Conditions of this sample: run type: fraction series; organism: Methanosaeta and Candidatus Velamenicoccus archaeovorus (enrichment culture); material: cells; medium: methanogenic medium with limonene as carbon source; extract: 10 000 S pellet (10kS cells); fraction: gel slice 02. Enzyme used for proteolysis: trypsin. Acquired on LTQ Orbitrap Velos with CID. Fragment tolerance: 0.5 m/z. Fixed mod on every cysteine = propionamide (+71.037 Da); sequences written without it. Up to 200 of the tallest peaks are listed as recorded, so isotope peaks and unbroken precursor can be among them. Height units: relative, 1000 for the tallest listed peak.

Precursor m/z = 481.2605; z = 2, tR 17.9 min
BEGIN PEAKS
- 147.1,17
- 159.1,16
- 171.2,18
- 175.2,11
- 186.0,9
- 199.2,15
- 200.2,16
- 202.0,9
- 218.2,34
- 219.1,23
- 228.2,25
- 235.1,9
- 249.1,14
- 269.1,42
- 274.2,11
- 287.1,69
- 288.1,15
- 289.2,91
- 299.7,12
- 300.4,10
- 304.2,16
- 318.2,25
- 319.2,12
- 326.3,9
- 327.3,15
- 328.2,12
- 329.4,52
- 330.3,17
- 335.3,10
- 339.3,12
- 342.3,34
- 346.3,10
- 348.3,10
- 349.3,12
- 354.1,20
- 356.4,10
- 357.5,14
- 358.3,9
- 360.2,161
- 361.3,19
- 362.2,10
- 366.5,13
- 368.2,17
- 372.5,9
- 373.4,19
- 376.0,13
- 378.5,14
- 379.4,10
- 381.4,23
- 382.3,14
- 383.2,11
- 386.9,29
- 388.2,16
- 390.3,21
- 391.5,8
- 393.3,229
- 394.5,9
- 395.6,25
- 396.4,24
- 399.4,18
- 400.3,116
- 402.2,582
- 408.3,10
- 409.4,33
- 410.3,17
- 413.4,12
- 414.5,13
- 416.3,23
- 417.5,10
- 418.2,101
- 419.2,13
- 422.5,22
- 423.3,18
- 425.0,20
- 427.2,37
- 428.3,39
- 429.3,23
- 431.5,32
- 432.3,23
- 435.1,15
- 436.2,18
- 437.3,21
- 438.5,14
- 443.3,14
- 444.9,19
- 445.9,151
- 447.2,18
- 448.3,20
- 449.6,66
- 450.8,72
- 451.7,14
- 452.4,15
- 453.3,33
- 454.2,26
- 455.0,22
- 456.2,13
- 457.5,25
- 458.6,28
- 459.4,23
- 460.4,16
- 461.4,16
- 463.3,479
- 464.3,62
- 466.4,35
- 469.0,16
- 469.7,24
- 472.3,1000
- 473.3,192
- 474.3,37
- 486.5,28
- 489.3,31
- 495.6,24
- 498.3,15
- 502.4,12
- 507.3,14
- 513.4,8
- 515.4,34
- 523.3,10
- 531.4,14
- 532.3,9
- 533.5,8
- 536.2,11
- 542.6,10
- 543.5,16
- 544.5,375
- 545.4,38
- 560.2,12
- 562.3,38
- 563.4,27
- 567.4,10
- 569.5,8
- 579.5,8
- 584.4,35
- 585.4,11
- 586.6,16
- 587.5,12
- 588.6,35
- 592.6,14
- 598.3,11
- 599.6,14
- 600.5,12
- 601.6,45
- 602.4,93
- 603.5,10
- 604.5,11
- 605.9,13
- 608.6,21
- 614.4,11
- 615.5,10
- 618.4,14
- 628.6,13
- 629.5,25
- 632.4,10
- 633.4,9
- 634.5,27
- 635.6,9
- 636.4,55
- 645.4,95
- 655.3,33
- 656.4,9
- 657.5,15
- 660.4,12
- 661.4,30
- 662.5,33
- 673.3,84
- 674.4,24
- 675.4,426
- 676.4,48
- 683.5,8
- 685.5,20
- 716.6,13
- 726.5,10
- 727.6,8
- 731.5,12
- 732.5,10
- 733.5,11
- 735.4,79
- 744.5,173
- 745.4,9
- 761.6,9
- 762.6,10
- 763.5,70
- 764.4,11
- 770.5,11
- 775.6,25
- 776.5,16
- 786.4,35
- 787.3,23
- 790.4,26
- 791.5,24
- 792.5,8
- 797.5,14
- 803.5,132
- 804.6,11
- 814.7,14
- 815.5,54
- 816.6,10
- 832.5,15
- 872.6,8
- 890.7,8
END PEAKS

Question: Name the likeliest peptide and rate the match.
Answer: ASQMAIAAAK
Assignment confidence: confident, 99%

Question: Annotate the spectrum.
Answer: y_2 at 218.2, b_3-H2O at 269.1, b_3 at 287.1, y_3 at 289.2, y_4 at 360.2, y_4 isotope at 361.3, b_4-H2O at 400.3, y_8++ at 402.2, b_4 at 418.2, b_4 isotope at 419.2, y_9++ at 445.9, prec-H2O++ at 472.3, y_5 at 473.3, y_5 isotope at 474.3, b_5 at 489.3, y_6 at 544.5, y_6 isotope at 545.4, b_6-H2O at 584.4, b_6-H2O isotope at 585.4, b_6 at 602.4, b_6 isotope at 603.5, a_7 at 645.4, b_7-H2O at 655.3, b_7-H2O isotope at 656.4, b_7 at 673.3, b_7 isotope at 674.4, y_7 at 675.4, y_7 isotope at 676.4, b_8 at 744.5, b_8 isotope at 745.4, y_8 at 803.5, y_8 isotope at 804.6, b_9 at 815.5, b_9 isotope at 816.6

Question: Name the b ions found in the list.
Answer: b3, b4, b5, b6, b7, b8 and b9.

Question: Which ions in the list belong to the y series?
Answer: y2, y3, y4, y5, y6, y7, y8 and y9.

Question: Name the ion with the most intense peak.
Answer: That's prec-H2O++ at m/z 472.3, in other words the whole peptide after loss of water.